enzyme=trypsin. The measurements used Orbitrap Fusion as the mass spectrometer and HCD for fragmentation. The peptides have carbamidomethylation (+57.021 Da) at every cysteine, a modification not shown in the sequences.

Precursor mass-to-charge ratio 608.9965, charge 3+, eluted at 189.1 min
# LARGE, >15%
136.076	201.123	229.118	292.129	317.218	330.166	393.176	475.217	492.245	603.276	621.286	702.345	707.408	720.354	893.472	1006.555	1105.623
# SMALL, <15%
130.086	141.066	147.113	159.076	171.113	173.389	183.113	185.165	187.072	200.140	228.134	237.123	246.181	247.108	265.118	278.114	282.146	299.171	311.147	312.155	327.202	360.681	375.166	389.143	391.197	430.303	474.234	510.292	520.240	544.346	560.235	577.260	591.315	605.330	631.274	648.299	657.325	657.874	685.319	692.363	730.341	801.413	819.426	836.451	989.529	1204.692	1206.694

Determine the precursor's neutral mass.
The expression (m/z − 1.00728) × 3 evaluates to 1823.968 Da.

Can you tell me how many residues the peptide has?
Residue count: 16.

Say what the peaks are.
147.113 y1
246.181 y2
317.218 y3
430.303 y4
544.346 y5
707.408 y6
836.451 y7
893.472 y8
1006.555 y9
1105.623 y10
1204.692 y11
229.118 b2
330.166 b3
621.286 b5
720.354 b6
819.426 b7
989.529 b9
130.086 y1-17
657.874 y12-18^2
312.155 b3-18
475.217 b4-18
603.276 b5-18
702.345 b6-18
801.413 b7-18
201.123 a2
692.363 a6
159.076 internal GE-28
171.113 internal LG
187.072 internal GE
200.140 internal QV-28
228.134 internal QV
237.123 internal TY-28
247.108 internal TY-18
265.118 internal TY
278.114 internal YN
292.129 internal YQ
299.171 internal NLA
327.202 internal QVV
375.166 internal TYQ-18
391.197 internal YQV
393.176 internal TYQ
492.245 internal TYQV
520.240 internal EYNL
136.076 imm. Y

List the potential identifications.
DLTYQVVLGEYNLAVK 99%

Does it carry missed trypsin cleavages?
It has none.

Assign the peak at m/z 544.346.
Peak at m/z 544.346, assigned y5: the last 5 residues (NLAVK), charge 1+.